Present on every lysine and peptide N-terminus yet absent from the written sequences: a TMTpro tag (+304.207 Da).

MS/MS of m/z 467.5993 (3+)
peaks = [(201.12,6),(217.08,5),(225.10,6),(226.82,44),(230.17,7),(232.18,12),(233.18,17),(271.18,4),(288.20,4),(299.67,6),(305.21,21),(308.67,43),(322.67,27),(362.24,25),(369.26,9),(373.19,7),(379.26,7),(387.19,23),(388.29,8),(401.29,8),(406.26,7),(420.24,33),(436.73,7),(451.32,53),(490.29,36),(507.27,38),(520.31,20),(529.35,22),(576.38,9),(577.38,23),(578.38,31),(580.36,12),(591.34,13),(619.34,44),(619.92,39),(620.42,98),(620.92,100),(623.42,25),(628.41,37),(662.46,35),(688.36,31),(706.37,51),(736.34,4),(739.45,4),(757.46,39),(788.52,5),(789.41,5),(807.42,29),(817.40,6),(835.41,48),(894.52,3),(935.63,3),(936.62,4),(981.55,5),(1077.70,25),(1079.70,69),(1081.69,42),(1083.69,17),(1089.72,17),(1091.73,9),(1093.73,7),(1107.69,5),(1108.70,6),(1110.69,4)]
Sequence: DSHEVQLIR [firm]
Intensity explained: 20%; Bonds covered: 7 of 8; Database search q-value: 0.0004; Taxon: Bdellovibrio bacteriovorus; Observed mass: 1399.776 Da
Matched peaks: y2 at 288.20, y3 at 401.29, y4 at 529.35, y5 at 628.41, y6 at 757.46, y7 at 894.52, y8 at 981.55, b1 at 420.24, b2 at 507.27, b3 2+ at 322.67, b4 2+ at 387.19, b5 2+ at 436.73, y2-NH3 at 271.18, y6-H2O at 739.45, cleaved tag at 305.21

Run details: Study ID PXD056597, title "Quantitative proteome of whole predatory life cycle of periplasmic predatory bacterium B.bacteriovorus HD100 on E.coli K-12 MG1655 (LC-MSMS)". The sample was taken from Bdellovibrio bacteriovorus HD100. Experimental condition: strain: HD100 and K-12 MG1655; material: cell pellet; genotype: wild type; medium: Ca/HEPES buffer. Proteolysis: trypsin. Data were collected on Orbitrap Fusion Lumos.